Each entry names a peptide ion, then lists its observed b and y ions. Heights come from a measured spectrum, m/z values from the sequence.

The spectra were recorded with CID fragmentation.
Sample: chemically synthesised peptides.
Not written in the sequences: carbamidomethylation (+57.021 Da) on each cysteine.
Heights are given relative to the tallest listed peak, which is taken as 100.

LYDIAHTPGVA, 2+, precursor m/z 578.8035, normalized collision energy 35
277.155	10	b2
343.198	7	y4
392.182	12	b3
407.708	1	b7^2
444.245	4	y5
484.745	1	b9^2
505.266	10	b4
522.261	5	y10^2
534.280	100	b10^2
652.341	13	y7
713.362	5	b6
765.425	5	y8
814.409	8	b7
880.452	26	y9
968.484	5	b9
1067.552	2	b10

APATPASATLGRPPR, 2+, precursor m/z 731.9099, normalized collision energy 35
240.134	9	b3
272.172	9	y2
341.182	24	b4
369.224	100	y3
398.743	6	y7^2
434.262	3	y8^2
438.235	9	b5
477.778	6	y9^2
509.272	18	b6
513.296	9	y10^2
525.326	12	y4
561.823	73	y11^2
582.347	24	y5
596.304	9	b7
612.346	27	y12^2
644.854	15	b14^2
647.865	61	y13^2
667.341	21	b8
695.431	30	y6
696.391	79	y14^2
768.389	6	b9
796.479	18	y7
867.516	18	y8
938.494	12	b11
954.548	36	y9
1025.585	9	y10
1094.595	100	b12
1122.638	70	y11
1223.686	12	y12
1288.701	6	b14
1294.723	6	y13

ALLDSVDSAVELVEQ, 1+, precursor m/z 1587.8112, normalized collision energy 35
500.271	2	b5
599.340	6	b6
714.367	10	b7
716.383	4	y6
787.420	5	y7
801.399	7	b8
872.436	12	b9
874.452	4	y8
971.504	31	b10
989.479	5	y9
1088.547	2	y10
1100.547	41	b11
1175.579	2	y11
1213.631	77	b12
1290.606	3	y12
1312.699	100	b13
1403.690	1	y13
1441.742	56	b14

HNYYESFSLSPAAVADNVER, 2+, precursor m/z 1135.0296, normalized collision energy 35
403.230	1	y3
415.172	5	b3
517.273	37	y4
578.236	6	b4
614.767	1	b10^2
632.300	8	y5
663.293	1	b11^2
703.337	24	y6
707.278	14	b5
781.894	1	y15^2
794.310	7	b6
802.405	19	y7
873.442	14	y8
941.379	17	b7
944.480	13	y9
983.453	3	b18^2
1009.479	2	y18^2
1028.411	14	b8
1041.532	100	y10
1066.500	4	y19^2
1128.564	25	y11
1141.495	4	b9
1228.527	42	b10
1241.648	20	y12
1325.580	2	b11
1328.680	42	y13
1396.617	5	b12
1467.654	9	b13
1475.749	14	y14
1562.781	25	y15
1566.722	17	b14
1637.759	3	b15
1691.823	11	y16
1752.786	9	b16
1854.887	11	y17

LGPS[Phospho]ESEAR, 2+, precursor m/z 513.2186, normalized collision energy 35
171.113	2	b2
175.119	4	y1
246.156	22	y2
268.166	2	b3
375.199	5	y3
379.639	84	y6^2
428.166	100	y7^2
435.164	2	b4
456.677	22	y8^2
462.231	22	y4
564.207	3	b5
591.273	14	y5
651.239	2	b6
758.272	3	y6
780.281	4	b7
851.318	1	b8
855.324	2	y7
912.346	4	y8

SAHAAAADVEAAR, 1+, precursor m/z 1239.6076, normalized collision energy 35
438.210	8	b5
509.247	20	b6
545.304	100	y5
580.284	10	b7
660.331	11	y6
695.311	35	b8
794.379	23	b9
802.405	16	y8
923.422	37	b10
994.459	20	b11
1065.496	50	b12
1081.538	4	y11

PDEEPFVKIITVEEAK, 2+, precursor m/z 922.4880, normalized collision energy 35
342.130	9	b3
347.193	4	y3
471.172	32	b4
471.732	9	b8^2
476.235	10	y4
565.345	1	y10^2
568.225	5	b5
575.304	7	y5
584.816	3	b10^2
638.879	4	y11^2
676.351	26	y6
684.874	3	b12^2
687.406	62	y12^2
715.293	9	b6
749.395	3	b13^2
751.927	20	y13^2
789.435	29	y7
814.362	37	b7
816.448	100	y14^2
849.435	7	b15^2
873.962	20	y15^2
902.519	38	y8
942.457	6	b8
1030.614	58	y9
1055.541	13	b9
1129.683	16	y10
1168.625	21	b10
1269.672	5	b11
1276.751	9	y11
1368.741	15	b12
1373.804	97	y12
1497.784	9	b13
1502.846	7	y13
1626.826	14	b14
1631.889	2	y14
1697.863	4	b15

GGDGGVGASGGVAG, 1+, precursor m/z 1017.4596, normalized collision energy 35
447.220	6	y6
500.210	10	b7
518.257	3	y7
571.247	15	b8
575.278	46	y8
658.279	4	b9
674.347	1	y9
715.301	3	b10
731.368	7	y10
772.322	10	b11
788.390	12	y11
871.390	85	b12
903.417	4	y12
942.428	100	b13
960.438	8	y13

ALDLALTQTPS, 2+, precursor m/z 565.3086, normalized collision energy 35
185.128	2	b2
203.103	8	y2
300.155	2	b3
304.150	8	y3
413.239	5	b4
432.209	5	y4
484.277	24	b5
533.257	98	y5
597.361	100	b6
646.341	9	y6
698.408	6	b7
717.378	5	y7
826.467	8	b8
927.515	14	b9
1024.567	2	b10

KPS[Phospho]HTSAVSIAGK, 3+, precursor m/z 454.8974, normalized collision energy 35
204.134	1	y2
226.155	3	b2
275.171	3	y3
287.682	3	y6^2
316.134	2	b5^2
359.650	3	b6^2
388.255	3	y4
393.153	30	b3
395.168	6	b7^2
444.702	4	b8^2
475.287	13	y5
530.212	1	b4
544.760	1	b10^2
569.269	3	y11^2
574.356	100	y6
580.279	6	b11^2
608.790	1	b12^2
617.795	2	y12^2
631.260	2	b5
645.393	6	y7
732.425	2	y8
789.329	1	b7

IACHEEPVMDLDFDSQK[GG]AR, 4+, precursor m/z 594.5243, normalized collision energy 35
175.119	1	y1
185.128	4	b2
235.133	2	y5^3
244.651	5	y3^2
246.156	7	y2
306.134	1	b5^2
308.680	1	y4^2
345.159	2	b3
352.196	7	y5^2
370.655	8	b6^2
398.535	2	y9^3
409.709	4	y6^2
419.182	30	b7^2
436.877	1	y10^3
468.716	30	b8^2
480.558	31	y11^3
482.218	4	b4
483.244	26	y7^2
488.294	14	y3
513.580	2	y12^3
534.236	26	b9^2
540.757	23	y8^2
545.931	78	y13^3
597.299	2	y9^2
611.261	4	b5
616.353	8	y4
631.960	2	y15^3
648.292	7	b11^2
654.813	38	y10^2
677.646	5	y16^3
703.385	12	y5
705.805	10	b12^2
710.647	2	b17^3
720.333	100	y11^2
730.990	79	y17^3
734.326	3	b18^3
740.303	33	b6
754.669	36	y18^3
769.867	19	y12^2
779.339	4	b13^2
818.411	37	y6
836.853	3	b14^2
837.356	6	b7
880.369	1	b15^2
882.915	1	y14^2
936.424	17	b8
944.398	3	b16^2
947.436	2	y15^2
965.480	4	y7
1067.465	2	b9
1080.507	2	y8
1182.492	2	b10

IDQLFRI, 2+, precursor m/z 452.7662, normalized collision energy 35
132.102	4	y1
229.118	27	b2
288.203	29	y2
338.711	38	y5^2
357.177	37	b3
387.219	63	b6^2
396.224	13	y6^2
435.271	100	y3
470.261	21	b4
548.355	38	y4
617.329	9	b5
676.414	57	y5
773.430	32	b6
791.441	22	y6

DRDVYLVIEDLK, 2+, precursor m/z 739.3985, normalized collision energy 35
260.197	17	y2
272.135	2	b2
358.713	7	y6^2
375.224	7	y3
387.162	5	b3
431.227	2	b7^2
486.231	6	b4
487.769	2	b8^2
504.266	9	y4
552.290	1	b9^2
617.350	16	y5
649.294	7	b5
681.885	100	y11^2
716.419	8	y6
762.378	16	b6
829.503	5	y7
861.446	43	b7
974.531	20	b8
992.566	6	y8
1091.635	5	y9
1103.573	26	b9
1206.662	5	y10
1218.600	78	b10
1331.684	20	b11